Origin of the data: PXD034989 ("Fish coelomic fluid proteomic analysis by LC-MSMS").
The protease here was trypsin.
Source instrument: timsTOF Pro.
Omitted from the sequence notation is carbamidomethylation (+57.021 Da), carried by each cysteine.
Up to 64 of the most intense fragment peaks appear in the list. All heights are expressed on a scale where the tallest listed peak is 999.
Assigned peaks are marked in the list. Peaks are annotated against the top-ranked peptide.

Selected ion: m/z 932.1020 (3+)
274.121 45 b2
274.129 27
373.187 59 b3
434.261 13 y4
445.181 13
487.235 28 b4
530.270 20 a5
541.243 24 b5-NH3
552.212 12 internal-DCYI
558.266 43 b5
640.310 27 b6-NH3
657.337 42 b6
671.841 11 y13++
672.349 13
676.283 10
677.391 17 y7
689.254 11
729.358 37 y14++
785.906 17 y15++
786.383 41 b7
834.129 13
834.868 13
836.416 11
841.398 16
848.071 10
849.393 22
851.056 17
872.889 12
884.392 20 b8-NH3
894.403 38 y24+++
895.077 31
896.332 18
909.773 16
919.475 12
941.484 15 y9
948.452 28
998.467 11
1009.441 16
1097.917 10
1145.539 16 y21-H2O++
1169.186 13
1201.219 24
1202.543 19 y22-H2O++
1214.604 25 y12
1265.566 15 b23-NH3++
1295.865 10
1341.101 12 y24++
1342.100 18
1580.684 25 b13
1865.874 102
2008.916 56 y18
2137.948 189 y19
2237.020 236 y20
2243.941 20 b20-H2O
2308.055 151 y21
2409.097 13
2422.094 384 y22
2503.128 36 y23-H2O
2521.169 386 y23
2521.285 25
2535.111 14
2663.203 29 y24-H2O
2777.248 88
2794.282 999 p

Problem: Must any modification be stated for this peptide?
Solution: No modification to report.

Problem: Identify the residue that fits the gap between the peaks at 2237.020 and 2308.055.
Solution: The separation is 71.035, consistent with alanine (A) at residue mass 71.037.

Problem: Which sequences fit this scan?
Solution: LCVNAVEDCYIDKGESYTGSVSVTK (0.99)